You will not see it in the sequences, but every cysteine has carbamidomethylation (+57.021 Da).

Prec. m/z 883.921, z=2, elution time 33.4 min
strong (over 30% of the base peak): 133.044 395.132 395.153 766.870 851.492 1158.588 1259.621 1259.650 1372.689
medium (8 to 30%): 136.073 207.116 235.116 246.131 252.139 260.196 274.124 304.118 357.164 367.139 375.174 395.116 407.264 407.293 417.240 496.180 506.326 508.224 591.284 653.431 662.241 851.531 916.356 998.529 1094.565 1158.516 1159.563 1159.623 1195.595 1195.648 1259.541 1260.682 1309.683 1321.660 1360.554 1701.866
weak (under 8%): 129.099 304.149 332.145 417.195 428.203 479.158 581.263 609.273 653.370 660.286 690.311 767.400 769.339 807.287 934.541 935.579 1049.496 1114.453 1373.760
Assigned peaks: Imm-Y 136.073 | a2 207.116 | y2 260.196 | a3 367.139 | b3 395.132 | y3 407.264 | y4 506.326 | b4 508.224 | b5 609.273 | y12++ 766.870 | y7 851.492 | y8-CH4SO 934.541 | y8 998.529 | y9-CH4SO 1094.565 | b9 1114.453 | y9 1158.588 | y10 1259.621 | b11 1360.554 | y11 1372.689
Peptide candidates:
  AYCITCM(ox)PTFVFLK 99%
Mods: oxidation on M7 | Molecular formula: C81H123N17O21S3 | Bond coverage: 10 of 13 | Source protein: Thioredoxin (T265_07758, A0A074ZG27) | Taxon: Opisthorchis viverrini | Neutral mass: 1765.827 Da | Stretches of unproven order: A1-Y2, P8-T9, L13-K14

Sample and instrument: The origin of the sample is Opisthorchis viverrini. Conditions of this sample: material: extracellular vesicles pelleting at 15,000 g (microvesicles); extract: EV cargo (luminal) proteins. Peptides were generated by digestion with trypsin. Measurements were performed with TripleTOF 6600 as the instrument.